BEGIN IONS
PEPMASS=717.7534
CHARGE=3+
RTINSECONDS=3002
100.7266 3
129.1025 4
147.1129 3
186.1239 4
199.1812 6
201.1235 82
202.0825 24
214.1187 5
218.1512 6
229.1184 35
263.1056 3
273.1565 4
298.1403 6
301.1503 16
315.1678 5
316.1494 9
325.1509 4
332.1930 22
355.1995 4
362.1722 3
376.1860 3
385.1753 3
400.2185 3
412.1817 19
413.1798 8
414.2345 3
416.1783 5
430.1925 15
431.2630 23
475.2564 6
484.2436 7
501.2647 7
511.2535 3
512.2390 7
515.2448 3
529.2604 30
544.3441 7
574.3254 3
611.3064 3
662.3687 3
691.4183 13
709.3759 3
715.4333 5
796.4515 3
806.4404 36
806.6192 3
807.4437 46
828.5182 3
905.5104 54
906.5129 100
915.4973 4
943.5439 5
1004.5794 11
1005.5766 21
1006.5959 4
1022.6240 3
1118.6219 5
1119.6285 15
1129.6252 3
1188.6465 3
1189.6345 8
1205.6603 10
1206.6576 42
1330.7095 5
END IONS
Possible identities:
1. IIDKKEPVVWDILENVLK: 0.85
2. none of these: 0.15
Chemical formula: C101H167N23O28
Monoisotopic mass: 2150.2351 Da
Intensity explained: 6%
Bond coverage: 5 of 17
Protein: DNA-directed RNA polymerase subunit beta' (rpoC, F0RA29)
Taxon: Cellulophaga lytica
Measured neutral mass: 2150.238 Da
Order taken from the database: I1-V9, L13-L17
Annotated peaks: 129.10 [y1-H2O], 147.11 [y1], 199.18 [a2], 355.20 [int. KEP], 501.26 [int. DKKE], 662.37 [b11^2], 715.43 [y6], 828.52 [y7], 943.54 [y8], 1022.62 [b9], 1129.63 [y9]
Probably mixed in: DISNVVDFIVNAK, 2+, precursor 717.39. Ions: 218.15 [y2], 229.12 [b2], 316.15 [b3], 332.19 [y3], 430.19 [b4], 431.26 [y4], 529.26 [b5], 544.34 [y5], 691.42 [y6], 806.44 [y7], 905.51 [y8], 1004.58 [y9], 1118.62 [y10]

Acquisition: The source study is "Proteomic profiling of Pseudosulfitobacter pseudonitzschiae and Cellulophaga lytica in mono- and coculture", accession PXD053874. Organisms in this study: Cellulophaga lytica and Pseudosulfitobacter pseudonitzschiae. Sample details: material: cells from agar colonies; medium: RMAR agar (1.2% agar). Cleaved with trypsin. Data were collected with HCD fragmentation on Orbitrap Exploris 480.